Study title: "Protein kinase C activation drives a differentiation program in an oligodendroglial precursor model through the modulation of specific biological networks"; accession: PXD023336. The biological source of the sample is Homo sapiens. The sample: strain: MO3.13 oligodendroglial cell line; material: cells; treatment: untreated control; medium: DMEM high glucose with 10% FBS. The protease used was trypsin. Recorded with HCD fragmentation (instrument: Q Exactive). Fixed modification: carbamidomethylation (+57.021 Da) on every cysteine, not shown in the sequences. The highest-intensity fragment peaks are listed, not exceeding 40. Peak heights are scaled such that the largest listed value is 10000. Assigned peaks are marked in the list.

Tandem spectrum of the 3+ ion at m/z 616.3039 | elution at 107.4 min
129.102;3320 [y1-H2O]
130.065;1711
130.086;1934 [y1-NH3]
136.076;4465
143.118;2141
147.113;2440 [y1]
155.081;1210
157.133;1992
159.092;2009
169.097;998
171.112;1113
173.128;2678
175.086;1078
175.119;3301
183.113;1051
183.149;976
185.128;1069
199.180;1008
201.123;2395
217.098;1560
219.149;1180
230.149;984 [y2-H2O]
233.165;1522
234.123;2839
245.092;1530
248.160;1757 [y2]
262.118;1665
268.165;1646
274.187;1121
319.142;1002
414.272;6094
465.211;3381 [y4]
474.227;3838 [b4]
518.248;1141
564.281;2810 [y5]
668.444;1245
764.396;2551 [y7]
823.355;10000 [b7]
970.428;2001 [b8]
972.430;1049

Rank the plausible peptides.
RTTDFSDFLSIVGCTK - 99%

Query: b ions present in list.
b4, b7 and b8.

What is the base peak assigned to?
You are looking at b7 at m/z 823.355, which corresponds to the first 7 residues (RTTDFSD), charge 1+.

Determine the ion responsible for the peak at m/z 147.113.
m/z: 147.113 | Ion: y1 | Description: the last residue (K), charge 1+

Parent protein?
Cysteine and histidine-rich domain-containing protein 1 (CHORDC1, Q9UHD1), residues 46 to 61.